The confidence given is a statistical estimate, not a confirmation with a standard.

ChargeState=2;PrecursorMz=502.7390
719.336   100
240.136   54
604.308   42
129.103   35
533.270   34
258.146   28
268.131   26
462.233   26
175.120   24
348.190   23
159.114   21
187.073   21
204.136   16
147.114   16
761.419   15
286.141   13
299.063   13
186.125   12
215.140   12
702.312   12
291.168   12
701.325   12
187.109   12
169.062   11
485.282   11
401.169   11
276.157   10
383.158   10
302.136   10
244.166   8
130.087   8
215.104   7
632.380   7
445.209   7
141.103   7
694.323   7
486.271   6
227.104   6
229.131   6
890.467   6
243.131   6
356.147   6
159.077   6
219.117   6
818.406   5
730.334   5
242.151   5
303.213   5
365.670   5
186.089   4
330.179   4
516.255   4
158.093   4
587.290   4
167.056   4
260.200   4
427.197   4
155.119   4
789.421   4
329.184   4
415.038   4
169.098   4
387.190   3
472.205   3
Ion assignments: 147.114 is y1 +K | 204.136 is y2 +G | 291.168 is y3 +S | 348.190 is y4 +G | 462.233 is y5 +N | 533.270 is y6 +A | 604.308 is y7 +A | 719.336 is y8 +D | 818.406 is y9 +V | 187.073 is b2 +[Acetyl]-GS | 286.141 is b3 +V | 401.169 is b4 +D | 472.205 is b5 +A | 129.103 is y1-H2O | 130.087 is y1-NH3 | 186.125 is y2-H2O | 187.109 is y2-NH3 | 330.179 is y4-H2O | 445.209 is y5-NH3 | 701.325 is y8-H2O | 702.312 is y8-NH3 | 169.062 is b2-H2O | 268.131 is b3-H2O | 383.158 is b4-H2O | 159.077 is a2 | 258.146 is a3 | 158.093 is AN-CO internal | 186.089 is AN internal | 215.104 is VD internal | 302.136 is SVD internal
Top candidate: [Acetyl]-GSVDAANGSGK
Probability correct: 99%
Close rivals: none in contention
Modifications: acetylation on the N-terminus; Molecular formula: C39H65N13O18; Precursor mass error: +6.4 ppm; Share of listed intensity explained: 64%; Bonds covered: 9 of 10; Measured neutral mass: 1003.463 Da

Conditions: The sample under study is from Arabidopsis thaliana. The sample: strain: Col-0; genotype: wild type; material: seedlings (cotyledons); treatment: lincomycin; time: 6 days after sowing; extract: soluble protein fraction. Peptides were generated by digestion with trypsin. Tandem mass spectra were obtained on Q Exactive.